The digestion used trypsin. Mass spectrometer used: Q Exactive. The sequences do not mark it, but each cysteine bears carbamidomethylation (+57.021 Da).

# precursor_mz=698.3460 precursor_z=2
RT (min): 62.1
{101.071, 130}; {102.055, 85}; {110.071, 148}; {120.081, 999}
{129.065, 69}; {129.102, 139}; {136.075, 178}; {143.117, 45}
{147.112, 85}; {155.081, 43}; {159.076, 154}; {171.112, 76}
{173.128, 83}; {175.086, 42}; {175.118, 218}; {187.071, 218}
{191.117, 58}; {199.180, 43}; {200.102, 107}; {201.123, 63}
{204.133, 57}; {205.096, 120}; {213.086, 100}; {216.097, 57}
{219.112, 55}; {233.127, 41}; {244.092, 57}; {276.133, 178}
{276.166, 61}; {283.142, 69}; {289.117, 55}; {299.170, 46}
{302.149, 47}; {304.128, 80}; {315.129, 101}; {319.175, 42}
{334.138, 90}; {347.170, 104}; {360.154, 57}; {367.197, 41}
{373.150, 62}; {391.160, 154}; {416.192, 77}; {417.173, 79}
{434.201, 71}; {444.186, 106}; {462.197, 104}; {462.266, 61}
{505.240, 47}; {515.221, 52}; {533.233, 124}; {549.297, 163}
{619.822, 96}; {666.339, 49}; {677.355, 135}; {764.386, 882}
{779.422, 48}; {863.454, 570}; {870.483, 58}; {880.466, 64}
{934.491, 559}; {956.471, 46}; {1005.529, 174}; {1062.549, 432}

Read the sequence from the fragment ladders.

Precursor m/z 698.3460, charge 2+, neutral mass 1394.677 Da.

Beginning at water plus a proton (19.018), read the y ions from the C-terminus:
y1 175.118: +156.100 = R
y2 276.166: +101.048 = T
y4 462.266: +186.100 = a mass that would fit S + V
y5 549.297: +87.031 = S
y6 677.355: +128.058 = Q
y7 764.386: +87.031 = S
y8 863.454: +99.068 = V
y9 934.491: +71.037 = A
y10 1005.529: +71.038 = A
y11 1062.549: +57.020 = G
MH+ minus the last y ion: 333.14 = a mass that would fit F + W

b-ion ladder, read starting at the N-terminus, from a single proton (1.007):
b 187.071: +186.064 = a mass that would fit W, or A + D, or E + G
b 334.138: +147.067 = F
b 391.160: +57.022 = G
b 462.197: +71.037 = A
b 533.233: +71.036 = A

Combined: <186.064>FGAAVSQS<186.100>TR. These steps give only the mass of each gap.

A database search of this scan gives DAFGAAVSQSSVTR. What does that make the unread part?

Gap 186.064 -> DA (186.064)
Gap 186.100 -> SV (186.100)
Total: 1394.679 Da calculated, 1394.677 Da from the precursor.

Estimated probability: 99%
Labelled peaks: 120.08 immonium F, 764.39 y7, 863.45 y8, 934.49 y9, 1062.55 y11, 187.07 b2, 175.12 y1, 276.13 int. AFG, 1005.53 y10, 549.30 y5, 391.16 b4, 159.08 a2, 677.36 y6, 101.07 immonium Q, 533.23 b6, 205.10 int. FG, 200.10 int. GAA, 444.19 b5-H2O, 347.17 int. AFGA, 462.20 b5, 334.14 b3, 173.13 int. VT-CO, 171.11 int. AV, 434.20 a5, 129.07 int. GA, 201.12 int. VT, 373.15 b4-H2O, 276.17 y2, 462.27 y4, 191.12 int. AF-CO, 216.10 int. SQ, 219.11 int. AF, 515.22 b6-H2O, 505.24 a6, 299.17 int. GAAV, 143.12 int. AV-CO